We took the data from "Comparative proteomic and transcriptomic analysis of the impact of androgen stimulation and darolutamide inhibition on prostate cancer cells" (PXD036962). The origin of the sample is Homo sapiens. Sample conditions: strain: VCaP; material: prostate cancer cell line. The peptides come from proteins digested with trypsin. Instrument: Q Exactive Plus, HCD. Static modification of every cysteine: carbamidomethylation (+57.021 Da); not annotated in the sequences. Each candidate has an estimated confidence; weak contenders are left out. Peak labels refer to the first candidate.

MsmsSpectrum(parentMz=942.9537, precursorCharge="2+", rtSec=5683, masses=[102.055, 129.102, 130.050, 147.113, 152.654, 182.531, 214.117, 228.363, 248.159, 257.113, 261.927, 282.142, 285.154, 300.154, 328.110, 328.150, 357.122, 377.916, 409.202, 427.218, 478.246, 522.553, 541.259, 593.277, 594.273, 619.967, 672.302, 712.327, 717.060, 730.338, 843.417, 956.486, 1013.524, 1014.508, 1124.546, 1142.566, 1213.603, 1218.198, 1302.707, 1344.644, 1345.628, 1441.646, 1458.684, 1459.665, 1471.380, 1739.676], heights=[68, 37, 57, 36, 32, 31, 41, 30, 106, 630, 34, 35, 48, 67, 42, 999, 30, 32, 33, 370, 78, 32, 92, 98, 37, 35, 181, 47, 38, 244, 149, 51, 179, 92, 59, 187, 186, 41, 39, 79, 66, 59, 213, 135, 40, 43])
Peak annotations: {"y(1) +K": 147.113, "y(2) +T": 248.159, "y(4) +TE": 478.246, "y(5) +D": 593.277, "y(6) +H": 730.338, "y(7) +I": 843.417, "y(9) +GI": 1013.524, "y(10) +E": 1142.566, "y(11) +A": 1213.603, "y(12) +M": 1344.644, "y(13) +N": 1458.684, "b(2) +(fo)-VE": 257.113, "b(3) +A": 328.150, "b(4) +V": 427.218, "b(5) +N": 541.259, "b(6) +M": 672.302, "y(1)-H2O": 129.102, "y(6)-H2O": 712.327, "y(10)-H2O": 1124.546, "y(13)-NH3": 1441.646, "b(4)-H2O": 409.202, "a(3)": 300.154, "internal-VN": 214.117, "internal-AVN": 285.154, "imm E": 102.055}
Plausible peptides: {"(fo)-VEAVNMAEGIIHDTETK": "90%"}
Elemental formula: C79H129N21O30S; Mass error: -0.3 ppm; Explained intensity: 82%; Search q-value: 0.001; Protein match: Stress-70 protein, mitochondrial (HSPA9, P38646); Observed mass: 1883.893 Da; Residues whose order the peaks leave open: V1-E2, G9-I10, T14-E15